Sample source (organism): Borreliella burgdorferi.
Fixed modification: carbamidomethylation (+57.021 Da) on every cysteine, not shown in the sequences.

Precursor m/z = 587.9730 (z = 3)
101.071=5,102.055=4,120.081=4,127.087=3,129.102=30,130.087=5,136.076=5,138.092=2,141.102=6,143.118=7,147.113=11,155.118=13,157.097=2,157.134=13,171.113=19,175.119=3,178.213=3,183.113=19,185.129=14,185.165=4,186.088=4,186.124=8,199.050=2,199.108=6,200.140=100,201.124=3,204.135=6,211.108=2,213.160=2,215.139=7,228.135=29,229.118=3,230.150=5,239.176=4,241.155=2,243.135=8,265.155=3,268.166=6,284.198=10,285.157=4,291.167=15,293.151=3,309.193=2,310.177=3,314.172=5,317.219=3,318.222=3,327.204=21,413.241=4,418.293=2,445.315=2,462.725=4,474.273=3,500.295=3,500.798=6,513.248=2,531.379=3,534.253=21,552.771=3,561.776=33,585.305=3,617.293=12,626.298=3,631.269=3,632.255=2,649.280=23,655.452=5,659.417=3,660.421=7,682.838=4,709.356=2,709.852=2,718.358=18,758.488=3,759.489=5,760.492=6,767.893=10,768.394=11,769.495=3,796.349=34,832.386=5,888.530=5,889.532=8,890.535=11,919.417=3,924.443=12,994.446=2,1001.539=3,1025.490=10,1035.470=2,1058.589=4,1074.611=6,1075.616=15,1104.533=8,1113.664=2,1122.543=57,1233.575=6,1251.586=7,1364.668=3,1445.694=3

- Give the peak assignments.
  E immonium at 102.06, F immonium at 120.08, y1-H2O at 129.10, y1-NH3 at 130.09, internal VA-CO at 143.12, y1 at 147.11, internal AL-CO at 157.13, internal VA at 171.11, internal AL at 185.13, internal LV-CO at 185.17, y2-H2O at 186.12, internal PT at 199.11, a2 at 200.14, y2 at 204.14, b2-NH3 at 211.11, internal LV at 213.16, internal LE-CO at 215.14, b2 at 228.14, internal TK at 230.15, internal LE at 243.14, internal LVA at 284.20, y3 at 291.17, b3-H2O at 309.19, b3-NH3 at 310.18, internal ALE at 314.17, b3 at 327.20, internal VALE at 413.24, y8++ at 462.73, internal PTKF at 474.27, y9++ at 513.25, y5 at 534.25, y10-H2O++ at 552.77, y10++ at 561.78, y11-H2O++ at 617.29, y11++ at 626.30, y6-H2O at 631.27, y6-NH3 at 632.26, y6 at 649.28, y12++ at 682.84, y13-H2O++ at 709.36, y13-H2O++ isotope at 709.85, y13++ at 718.36, y14++ at 767.89, y14++ isotope at 768.39, y7 at 796.35, y8 at 924.44, y9 at 1025.49, y10-H2O at 1104.53, y10 at 1122.54, y11-H2O at 1233.58, y11 at 1251.59, y12 at 1364.67

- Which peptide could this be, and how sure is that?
  - NLVALEPTKFN[Deamidated]NESGK, good, 95%

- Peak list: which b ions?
  b2 and b3.

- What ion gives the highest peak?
  m/z 200.140 = a2; the first 2 residues (NL), charge 1+, minus CO.

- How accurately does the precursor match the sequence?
  The calculated m/z comes out at 587.9721, for an error of +1.5 ppm.

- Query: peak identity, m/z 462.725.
  The ion y8++ accounts for m/z 462.725: the last 8 residues (KFNNESGK), charge 2+.